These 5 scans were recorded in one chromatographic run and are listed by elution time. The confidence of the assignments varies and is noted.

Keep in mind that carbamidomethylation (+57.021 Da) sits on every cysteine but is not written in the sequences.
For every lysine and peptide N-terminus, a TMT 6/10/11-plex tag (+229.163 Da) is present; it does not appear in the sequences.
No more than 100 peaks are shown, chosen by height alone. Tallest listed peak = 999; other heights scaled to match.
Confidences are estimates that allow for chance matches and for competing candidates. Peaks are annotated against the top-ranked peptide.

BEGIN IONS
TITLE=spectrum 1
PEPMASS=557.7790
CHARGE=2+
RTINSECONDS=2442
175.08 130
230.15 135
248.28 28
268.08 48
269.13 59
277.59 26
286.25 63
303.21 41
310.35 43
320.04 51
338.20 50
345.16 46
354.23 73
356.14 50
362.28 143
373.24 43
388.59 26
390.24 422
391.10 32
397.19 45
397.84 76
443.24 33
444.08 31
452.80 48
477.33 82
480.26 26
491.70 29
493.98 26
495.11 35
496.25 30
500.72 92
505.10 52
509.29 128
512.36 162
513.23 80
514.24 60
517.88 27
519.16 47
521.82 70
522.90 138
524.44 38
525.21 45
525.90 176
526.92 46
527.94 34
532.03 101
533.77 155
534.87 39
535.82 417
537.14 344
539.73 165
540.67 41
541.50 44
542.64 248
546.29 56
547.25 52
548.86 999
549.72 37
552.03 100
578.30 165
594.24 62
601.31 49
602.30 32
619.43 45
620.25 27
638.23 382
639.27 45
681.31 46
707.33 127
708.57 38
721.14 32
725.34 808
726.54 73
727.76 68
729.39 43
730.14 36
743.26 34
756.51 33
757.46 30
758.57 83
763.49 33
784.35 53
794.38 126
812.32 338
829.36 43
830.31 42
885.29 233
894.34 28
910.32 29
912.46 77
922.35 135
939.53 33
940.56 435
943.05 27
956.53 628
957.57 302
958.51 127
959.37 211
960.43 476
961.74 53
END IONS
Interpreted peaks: 548.86 (precursor-H2O 2+), 725.34 (y6), 940.56 (b6), 390.24 (y3), 638.23 (b3), 537.14 (b2), 812.32 (b5), 578.30 (y5), 362.28 (a1), 230.15 (y4-H2O 2+), 922.35 (b6-H2O), 175.08 (y1), 509.29 (a2), 707.33 (b4-H2O or y6-H2O), 794.38 (b5-H2O), 477.33 (y4), 519.16 (b2-H2O), 639.27 (b3 13C), 303.21 (y2), 391.10 (y3 13C)
Peptide candidates: {"CFTSSQR": "70%"}

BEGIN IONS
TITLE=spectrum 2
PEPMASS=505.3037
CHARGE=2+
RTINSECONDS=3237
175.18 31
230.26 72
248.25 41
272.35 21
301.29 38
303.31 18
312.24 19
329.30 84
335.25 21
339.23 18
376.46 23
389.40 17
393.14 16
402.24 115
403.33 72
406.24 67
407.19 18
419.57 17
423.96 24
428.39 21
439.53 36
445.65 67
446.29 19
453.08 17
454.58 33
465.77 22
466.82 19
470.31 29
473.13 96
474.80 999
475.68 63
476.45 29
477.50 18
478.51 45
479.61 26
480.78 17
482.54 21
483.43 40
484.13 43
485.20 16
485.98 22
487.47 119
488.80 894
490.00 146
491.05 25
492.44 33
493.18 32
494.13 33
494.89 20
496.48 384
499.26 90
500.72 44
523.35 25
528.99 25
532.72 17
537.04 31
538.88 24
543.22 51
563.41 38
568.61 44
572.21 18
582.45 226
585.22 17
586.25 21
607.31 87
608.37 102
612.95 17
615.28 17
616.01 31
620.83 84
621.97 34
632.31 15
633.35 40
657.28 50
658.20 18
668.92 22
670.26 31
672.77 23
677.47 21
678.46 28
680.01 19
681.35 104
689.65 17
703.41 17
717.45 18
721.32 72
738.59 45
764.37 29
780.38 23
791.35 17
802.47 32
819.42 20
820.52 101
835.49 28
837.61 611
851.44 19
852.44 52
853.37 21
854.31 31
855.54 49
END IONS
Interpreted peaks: -
Peptide candidates: not identified

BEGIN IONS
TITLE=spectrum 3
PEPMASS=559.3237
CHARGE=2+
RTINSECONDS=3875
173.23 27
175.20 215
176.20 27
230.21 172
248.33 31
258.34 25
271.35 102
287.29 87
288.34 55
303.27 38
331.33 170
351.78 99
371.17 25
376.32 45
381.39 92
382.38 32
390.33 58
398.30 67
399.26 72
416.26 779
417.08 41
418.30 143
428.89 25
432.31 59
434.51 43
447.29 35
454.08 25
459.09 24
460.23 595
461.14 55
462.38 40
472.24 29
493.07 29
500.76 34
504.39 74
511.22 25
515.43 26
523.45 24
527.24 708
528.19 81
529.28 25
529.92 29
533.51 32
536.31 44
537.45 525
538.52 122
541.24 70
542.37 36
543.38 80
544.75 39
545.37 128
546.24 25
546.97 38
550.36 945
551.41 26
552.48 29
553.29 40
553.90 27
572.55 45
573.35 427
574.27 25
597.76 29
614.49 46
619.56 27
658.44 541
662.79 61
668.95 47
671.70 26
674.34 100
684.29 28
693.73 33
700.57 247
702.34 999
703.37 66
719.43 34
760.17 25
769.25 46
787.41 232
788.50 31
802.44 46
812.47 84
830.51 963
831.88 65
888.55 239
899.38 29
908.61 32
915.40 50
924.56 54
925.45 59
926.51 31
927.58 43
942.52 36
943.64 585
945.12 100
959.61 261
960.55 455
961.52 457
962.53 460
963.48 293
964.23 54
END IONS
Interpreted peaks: 702.34 (b4), 830.51 (b5), 550.36 (precursor-H2O 2+), 416.26 (y3), 460.23 (b2), 943.64 (b6), 658.44 (y5), 573.35 (b3), 787.41 (y6), 175.20 (y1), 331.33 (b1), 545.37 (y4 or a3), 812.47 (b5-H2O), 399.26 (y3-NH3), 398.30 (y3-H2O), 703.37 (b4 13C), 432.31 (a2), 461.14 (b2 13C), 417.08 (y3 13C), 303.27 (a1), 788.50 (y6 13C), 574.27 (b3 13C)
Peptide candidates: {"TEIEQLR": "95%"}
Chemical formula: C45[13C]4H85N12[15N]O16
Calculated mass: 1116.6342 Da
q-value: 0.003
Source protein: Bifunctional protein FolD (PAPYR_2026, A0ABQ8UQM9)
Residues the ladder does not order: none

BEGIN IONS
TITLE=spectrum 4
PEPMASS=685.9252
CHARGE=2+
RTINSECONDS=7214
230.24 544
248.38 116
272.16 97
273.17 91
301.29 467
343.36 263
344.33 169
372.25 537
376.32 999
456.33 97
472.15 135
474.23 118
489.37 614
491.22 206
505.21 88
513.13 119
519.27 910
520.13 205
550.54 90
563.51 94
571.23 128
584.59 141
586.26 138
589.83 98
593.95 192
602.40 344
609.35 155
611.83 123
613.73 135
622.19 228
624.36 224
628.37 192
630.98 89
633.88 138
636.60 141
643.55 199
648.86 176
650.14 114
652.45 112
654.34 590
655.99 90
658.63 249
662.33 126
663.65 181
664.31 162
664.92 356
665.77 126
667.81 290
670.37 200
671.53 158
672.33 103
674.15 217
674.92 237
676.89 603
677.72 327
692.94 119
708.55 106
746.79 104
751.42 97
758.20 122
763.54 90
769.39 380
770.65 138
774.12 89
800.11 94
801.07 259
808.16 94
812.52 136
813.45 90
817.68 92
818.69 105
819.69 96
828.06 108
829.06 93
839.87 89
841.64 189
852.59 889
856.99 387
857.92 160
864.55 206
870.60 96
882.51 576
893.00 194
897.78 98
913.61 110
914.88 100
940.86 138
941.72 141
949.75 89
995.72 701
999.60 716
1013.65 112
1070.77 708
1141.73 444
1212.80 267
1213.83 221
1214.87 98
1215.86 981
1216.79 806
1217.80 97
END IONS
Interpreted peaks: 376.32 (y1), 519.27 (b3), 852.59 (y5), 999.60 (y6), 1070.77 (y7), 995.72 (b7), 489.37 (y2), 676.89 (precursor-H2O 2+), 882.51 (b6), 372.25 (b2), 301.29 (b1), 769.39 (b5), 602.40 (y3), 520.13 (b3 13C), 751.42 (b5-H2O)
Peptide candidates: {"AAFYSLLK": "80%"}

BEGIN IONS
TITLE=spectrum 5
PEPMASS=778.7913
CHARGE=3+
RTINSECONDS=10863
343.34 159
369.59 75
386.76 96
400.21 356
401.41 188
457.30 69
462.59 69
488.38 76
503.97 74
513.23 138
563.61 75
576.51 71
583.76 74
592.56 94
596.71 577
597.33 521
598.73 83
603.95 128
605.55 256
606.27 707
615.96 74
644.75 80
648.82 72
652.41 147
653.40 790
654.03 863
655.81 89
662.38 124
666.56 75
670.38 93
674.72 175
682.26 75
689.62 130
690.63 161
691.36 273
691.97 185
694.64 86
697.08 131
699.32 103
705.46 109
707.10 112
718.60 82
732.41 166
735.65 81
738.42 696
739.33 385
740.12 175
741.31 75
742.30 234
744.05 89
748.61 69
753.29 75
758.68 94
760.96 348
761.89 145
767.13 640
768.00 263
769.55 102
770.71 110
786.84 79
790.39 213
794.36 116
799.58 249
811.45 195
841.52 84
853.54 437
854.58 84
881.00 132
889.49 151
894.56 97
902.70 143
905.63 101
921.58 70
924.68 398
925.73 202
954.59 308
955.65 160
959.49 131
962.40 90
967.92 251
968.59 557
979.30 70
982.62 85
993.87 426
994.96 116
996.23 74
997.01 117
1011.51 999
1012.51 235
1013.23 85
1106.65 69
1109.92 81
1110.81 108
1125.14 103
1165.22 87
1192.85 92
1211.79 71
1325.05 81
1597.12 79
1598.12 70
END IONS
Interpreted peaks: 1011.51 (y10), 653.40 (b10-H2O 2+), 738.42 (y7), 853.54 (y8), 924.68 (b6), 739.33 (y7 13C), 400.21 (y4), 954.59 (y9), 1012.51 (y10 13C), 925.73 (b6 13C), 811.45 (b5), 955.65 (y9 13C), 343.34 (b1 or y3), 902.70 (b15-H2O 2+), 513.23 (y5), 662.38 (b10 2+), 997.01 (y19 2+ or b17 2+), 1192.85 (b9-H2O), 854.58 (y8 13C), 1597.12 (b13), 1598.12 (b13 13C), 1106.65 (y11-H2O)
Peptide candidates: {"LLELLLGQTLGTDPQLGPAR": "98%"}
Chemical formula: C102[13C]4H181N26[15N]O31
Calculated mass: 2333.3521 Da
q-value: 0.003
Source protein: Uncharacterized protein (PAPYR_2395, A0ABQ8UUC2)
Residues the ladder does not order: L1-L5, G7-L10, P14-Q15, G17-R20

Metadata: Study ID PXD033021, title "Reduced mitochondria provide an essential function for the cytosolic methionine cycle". Origin (species): Paratrimastix pyriformis. Sample conditions: material: cells; tmt channels: differential centrifugation subcellular fractions (LOPIT). The enzyme used for digestion was trypsin. The spectra come from Orbitrap Fusion, and fragmentation was by CID. Fragments were measured at unit resolution, so match them within 0.5 m/z.